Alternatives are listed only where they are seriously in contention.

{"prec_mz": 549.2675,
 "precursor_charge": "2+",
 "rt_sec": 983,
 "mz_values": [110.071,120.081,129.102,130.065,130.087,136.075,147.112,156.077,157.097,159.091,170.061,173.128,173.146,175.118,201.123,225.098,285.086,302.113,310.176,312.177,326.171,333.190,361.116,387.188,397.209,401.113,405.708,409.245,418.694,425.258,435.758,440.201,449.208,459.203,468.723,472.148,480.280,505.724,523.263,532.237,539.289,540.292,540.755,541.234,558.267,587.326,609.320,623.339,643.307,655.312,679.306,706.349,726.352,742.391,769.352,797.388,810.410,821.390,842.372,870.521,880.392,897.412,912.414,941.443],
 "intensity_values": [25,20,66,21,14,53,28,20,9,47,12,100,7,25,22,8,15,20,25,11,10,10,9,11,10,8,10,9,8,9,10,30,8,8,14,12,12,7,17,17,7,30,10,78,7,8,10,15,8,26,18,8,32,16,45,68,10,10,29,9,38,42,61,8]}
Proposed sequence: SLQC[Carbamidomethyl]EAVYK
Probability: 99%
Monoisotopic mass: 1096.5223 Da; Error: -1.7 ppm; Explained intensity: 38%; Backbone bonds with an ion: 7 of 8; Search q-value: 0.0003; Protein's organism: Homo sapiens; Precursor neutral mass: 1096.520 Da; Residues the ladder does not order: S1-L2
Matched peaks:
y1: 147.112
y2: 310.176
y3: 409.245
y4: 480.280
y5: 609.320
y6: 769.352
y7: 897.412
y7²⁺: 449.208
b2: 201.123
y1-H2O: 129.102
y1-NH3: 130.087
y7-NH3: 880.392
y7-H2O²⁺: 440.201
a2: 173.128
p-NH3²⁺: 540.755
internal-C[Carbamidomethyl]EA: 361.116
imm. Y: 136.075

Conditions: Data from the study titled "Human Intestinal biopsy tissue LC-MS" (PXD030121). The sample was sourced from Homo sapiens. Experimental condition: material: colon biopsy tissue; clinical group: severe ulcerative colitis; treatment: none (no infliximab history). The protease used was trypsin. MS instrument: Orbitrap Exploris 480 | fragmentation: HCD.